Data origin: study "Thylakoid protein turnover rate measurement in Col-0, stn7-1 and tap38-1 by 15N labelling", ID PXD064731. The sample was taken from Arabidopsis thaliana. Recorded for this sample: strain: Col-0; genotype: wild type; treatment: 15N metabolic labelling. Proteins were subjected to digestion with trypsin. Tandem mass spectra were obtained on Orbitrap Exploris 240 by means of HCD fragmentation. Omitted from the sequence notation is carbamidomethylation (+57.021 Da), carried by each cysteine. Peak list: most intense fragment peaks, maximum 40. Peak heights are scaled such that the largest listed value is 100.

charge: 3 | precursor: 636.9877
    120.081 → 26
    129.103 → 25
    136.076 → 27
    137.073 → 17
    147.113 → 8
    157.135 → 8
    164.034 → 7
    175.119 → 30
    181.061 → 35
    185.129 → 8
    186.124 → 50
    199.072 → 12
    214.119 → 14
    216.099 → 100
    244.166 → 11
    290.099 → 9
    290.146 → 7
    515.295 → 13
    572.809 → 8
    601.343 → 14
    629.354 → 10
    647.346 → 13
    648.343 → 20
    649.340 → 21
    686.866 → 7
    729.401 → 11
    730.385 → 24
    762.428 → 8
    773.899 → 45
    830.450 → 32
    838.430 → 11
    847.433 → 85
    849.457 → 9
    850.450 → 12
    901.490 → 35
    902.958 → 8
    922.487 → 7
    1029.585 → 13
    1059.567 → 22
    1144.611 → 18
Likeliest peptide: SQFSSDLDKATQNQLAR
Conf.: very high, 99%
Molecular formula: C79H129N25O30
Theoretical neutral mass: 1907.9337 Da
Error: +4.0 ppm
Intensity explained: 62%
Bond coverage: 12 of 16
Species: Arabidopsis thaliana
Termini: one end was not made by the enzyme
Explained peaks:
F immonium 120.081
int LA-CO 157.135
y(1) 175.119
int LA 185.129
b(2)-NH3 199.072
b(2) 216.099
int SSD 290.099
y(9)^2 515.295
y(10)^2 572.809
y(5) 601.343
y(11)^2 629.354
y(12)^2 686.866
y(6) 729.401
y(13)^2 730.385
y(14)^2 773.899
y(7) 830.450
y(15)-H2O^2 838.430
y(15)^2 847.433
y(8) 901.490
y(9) 1029.585
y(10) 1144.611